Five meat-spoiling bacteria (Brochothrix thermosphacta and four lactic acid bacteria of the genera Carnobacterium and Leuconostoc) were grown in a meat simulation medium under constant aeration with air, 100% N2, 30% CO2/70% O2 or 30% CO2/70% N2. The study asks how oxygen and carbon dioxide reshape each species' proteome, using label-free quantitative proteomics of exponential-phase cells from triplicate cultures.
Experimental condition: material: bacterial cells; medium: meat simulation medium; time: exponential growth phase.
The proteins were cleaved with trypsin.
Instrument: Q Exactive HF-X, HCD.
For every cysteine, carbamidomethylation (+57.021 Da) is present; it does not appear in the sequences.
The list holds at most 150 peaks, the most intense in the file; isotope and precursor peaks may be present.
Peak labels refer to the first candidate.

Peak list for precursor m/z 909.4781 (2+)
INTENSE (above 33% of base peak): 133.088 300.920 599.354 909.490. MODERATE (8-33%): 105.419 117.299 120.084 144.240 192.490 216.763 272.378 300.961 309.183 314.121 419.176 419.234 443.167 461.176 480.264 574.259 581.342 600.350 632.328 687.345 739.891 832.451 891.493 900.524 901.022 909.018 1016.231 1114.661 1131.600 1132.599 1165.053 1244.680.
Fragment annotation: y5 at 632.328, y7 +TV at 832.451, y10 +DAL at 1131.600, y11 +L at 1244.680, b4 at 461.176, b5 +L at 574.259, b6 +L at 687.345, b3-H2O at 314.121, b4-H2O at 443.167, y10 isotope at 1132.599
ID: [Acetyl]-MGTELLDALTVLENEK, probability 90%
Precursor error: +15.8 ppm
Matched intensity: 24%